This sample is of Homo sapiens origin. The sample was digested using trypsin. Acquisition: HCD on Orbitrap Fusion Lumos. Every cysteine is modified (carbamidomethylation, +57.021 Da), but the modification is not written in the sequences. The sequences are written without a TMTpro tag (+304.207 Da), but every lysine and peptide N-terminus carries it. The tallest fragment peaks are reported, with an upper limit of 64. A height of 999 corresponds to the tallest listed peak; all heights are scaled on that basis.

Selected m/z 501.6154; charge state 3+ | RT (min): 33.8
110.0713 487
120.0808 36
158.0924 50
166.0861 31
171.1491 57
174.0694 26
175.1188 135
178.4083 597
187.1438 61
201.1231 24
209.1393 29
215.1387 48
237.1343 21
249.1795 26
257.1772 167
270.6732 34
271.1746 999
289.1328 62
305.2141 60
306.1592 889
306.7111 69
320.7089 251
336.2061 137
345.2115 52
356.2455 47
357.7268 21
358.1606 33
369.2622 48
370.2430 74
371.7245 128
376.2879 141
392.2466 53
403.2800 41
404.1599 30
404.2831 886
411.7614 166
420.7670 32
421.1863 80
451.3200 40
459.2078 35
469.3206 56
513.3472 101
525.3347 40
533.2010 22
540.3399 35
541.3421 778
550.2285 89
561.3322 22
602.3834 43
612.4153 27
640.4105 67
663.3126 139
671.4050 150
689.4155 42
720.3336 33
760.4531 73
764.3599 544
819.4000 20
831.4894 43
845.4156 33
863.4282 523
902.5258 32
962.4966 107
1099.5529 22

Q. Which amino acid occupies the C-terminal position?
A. Arginine, symbol R.

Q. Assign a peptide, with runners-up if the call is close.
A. VHVVTLEDMR (prob. 0.99)

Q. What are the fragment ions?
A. 271.1746 [b2²⁺], 306.1592 [y2], 404.2831 [b1], 541.3421 [b2], 764.3599 [y6], 863.4282 [y7], 110.0713 [immonium H], 320.7089 [b3²⁺], 411.7614 [b5-H2O²⁺], 376.2879 [a1], 663.3126 [y5], 175.1188 [y1], 962.4966 [y8], 513.3472 [a2], 550.2285 [y4], 421.1863 [y3], 370.2430 [b4²⁺], 640.4105 [b3], 289.1328 [y2-NH3], 187.1438 [int TL-CO], 305.2141 [cleaved tag], 158.0924 [y1-NH3], 215.1387 [int TL], 459.2078 [int TLED], 845.4156 [y7-H2O], 358.1606 [int LED], 420.7670 [b5²⁺], 404.1599 [y3-NH3], 209.1393 [int HV-CO], 612.4153 [a3], 201.1231 [int VT], 533.2010 [y4-NH3], 1099.5529 [y9], 237.1343 [int HV]

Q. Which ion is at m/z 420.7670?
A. You are looking at b5²⁺ at m/z 420.7670, which corresponds to the first 5 residues (VHVVT), charge 2+.

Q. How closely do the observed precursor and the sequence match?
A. The error is -0.2 ppm relative to the theoretical m/z of 501.6155.